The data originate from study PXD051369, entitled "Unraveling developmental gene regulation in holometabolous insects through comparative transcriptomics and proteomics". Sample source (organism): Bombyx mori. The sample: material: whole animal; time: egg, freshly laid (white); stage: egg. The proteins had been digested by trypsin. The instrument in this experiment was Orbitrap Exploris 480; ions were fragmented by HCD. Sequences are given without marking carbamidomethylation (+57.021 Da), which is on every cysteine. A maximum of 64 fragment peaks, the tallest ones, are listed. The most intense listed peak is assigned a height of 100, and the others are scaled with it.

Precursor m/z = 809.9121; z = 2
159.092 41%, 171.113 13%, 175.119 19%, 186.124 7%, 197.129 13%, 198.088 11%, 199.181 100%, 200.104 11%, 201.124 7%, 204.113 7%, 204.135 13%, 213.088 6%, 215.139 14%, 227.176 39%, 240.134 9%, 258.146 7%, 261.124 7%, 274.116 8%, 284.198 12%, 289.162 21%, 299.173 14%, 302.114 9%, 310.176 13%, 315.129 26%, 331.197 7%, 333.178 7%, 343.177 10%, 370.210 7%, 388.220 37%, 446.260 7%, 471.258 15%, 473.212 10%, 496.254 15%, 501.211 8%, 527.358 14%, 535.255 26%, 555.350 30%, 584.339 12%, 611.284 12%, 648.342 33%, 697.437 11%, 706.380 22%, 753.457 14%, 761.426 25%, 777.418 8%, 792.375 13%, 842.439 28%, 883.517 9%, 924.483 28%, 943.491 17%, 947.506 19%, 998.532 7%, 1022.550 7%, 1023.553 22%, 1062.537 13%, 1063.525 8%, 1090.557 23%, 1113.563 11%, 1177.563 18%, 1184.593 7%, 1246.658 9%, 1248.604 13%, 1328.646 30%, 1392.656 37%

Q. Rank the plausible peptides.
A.
1. LLGSADDWLLM[Oxidation]GPSK 99%

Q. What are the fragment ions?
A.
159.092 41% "Imm-W", 171.113 13% "unknown", 175.119 19% "unknown", 186.124 7% "unknown", 197.129 13% "unknown", 198.088 11% "unknown", 199.181 100% "a2", 200.104 11% "unknown", 201.124 7% "unknown", 204.113 7% "unknown", 204.135 13% "unknown", 213.088 6% "unknown", 215.139 14% "unknown", 227.176 39% "b2", 240.134 9% "internal LGS-H2O", 258.146 7% "internal LGS", 261.124 7% "unknown", 274.116 8% "unknown", 284.198 12% "b3", 289.162 21% "unknown", 299.173 14% "unknown", 302.114 9% "unknown", 310.176 13% "unknown", 315.129 26% "unknown", 331.197 7% "y3", 333.178 7% "unknown", 343.177 10% "unknown", 370.210 7% "y4-H2O", 388.220 37% "y4", 446.260 7% "unknown", 471.258 15% "y5-CH4SO", 473.212 10% "unknown", 496.254 15% "unknown", 501.211 8% "unknown", 527.358 14% "unknown", 535.255 26% "y5", 555.350 30% "unknown", 584.339 12% "y6-CH4SO", 611.284 12% "unknown", 648.342 33% "y6", 697.437 11% "unknown", 706.380 22% "unknown", 753.457 14% "unknown", 761.426 25% "y7", 777.418 8% "unknown", 792.375 13% "unknown", 842.439 28% "unknown", 883.517 9% "unknown", 924.483 28% "unknown", 943.491 17% "unknown", 947.506 19% "y8", 998.532 7% "y9-CH4SO", 1022.550 7% "unknown", 1023.553 22% "unknown", 1062.537 13% "y9", 1063.525 8% "unknown", 1090.557 23% "unknown", 1113.563 11% "y10-CH4SO", 1177.563 18% "y10", 1184.593 7% "y11-CH4SO", 1246.658 9% "unknown", 1248.604 13% "y11", 1328.646 30% "y13-CH4SO", 1392.656 37% "y13"